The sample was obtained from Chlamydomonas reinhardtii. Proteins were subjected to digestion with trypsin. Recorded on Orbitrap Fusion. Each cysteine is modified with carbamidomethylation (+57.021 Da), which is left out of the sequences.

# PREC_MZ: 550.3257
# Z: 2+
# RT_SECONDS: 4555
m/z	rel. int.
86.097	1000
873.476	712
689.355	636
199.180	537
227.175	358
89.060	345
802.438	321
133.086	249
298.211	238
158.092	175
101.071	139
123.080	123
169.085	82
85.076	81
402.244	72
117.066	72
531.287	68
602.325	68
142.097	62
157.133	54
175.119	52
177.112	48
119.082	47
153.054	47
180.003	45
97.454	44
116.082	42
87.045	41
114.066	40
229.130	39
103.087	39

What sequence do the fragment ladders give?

The precursor ion at m/z 550.3257 carries charge 2+, so its neutral mass is 1098.637 Da.

y series (read from the C-terminus; start 19.018, water plus a proton):
y1 175.119: +156.101 = R
y 402.244: +227.125 = tentatively A + R, or L/I + N, or Q + V, order unknown
y 531.287: +129.043 = E
y 602.325: +71.038 = A
y 689.355: +87.030 = S
y 802.438: +113.083 = L/I
y 873.476: +71.038 = A
Whole peptide (MH+) minus the last y ion: 226.17 = a mass that would fit L/I + L/I

Reading the b ions from the N-terminus, with a proton (1.007) as the start:
b2 227.175: +226.168 = a mass that would fit L/I + L/I
b3 298.211: +71.036 = A

What the steps support is [226.168 Da]ALSAE[227.125 Da]R; they leave the rest open. Read L as L or I.

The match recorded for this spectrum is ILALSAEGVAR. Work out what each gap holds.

IL accounts for the 226.168 gap (calc. 226.168).
GVA accounts for the 227.125 gap (calc. 227.127).
Total: 1098.640 Da calculated, 1098.637 Da from the precursor.

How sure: confident
Marked peaks: 86.097 -> imm(L/I) | 158.092 -> y1-17 | 175.119 -> y1 | 199.180 -> a2 | 227.175 -> b2 | 229.130 -> y2-17 | 298.211 -> b3 | 402.244 -> y4 | 531.287 -> y5 | 602.325 -> y6 | 689.355 -> y7 | 802.438 -> y8 | 873.476 -> y9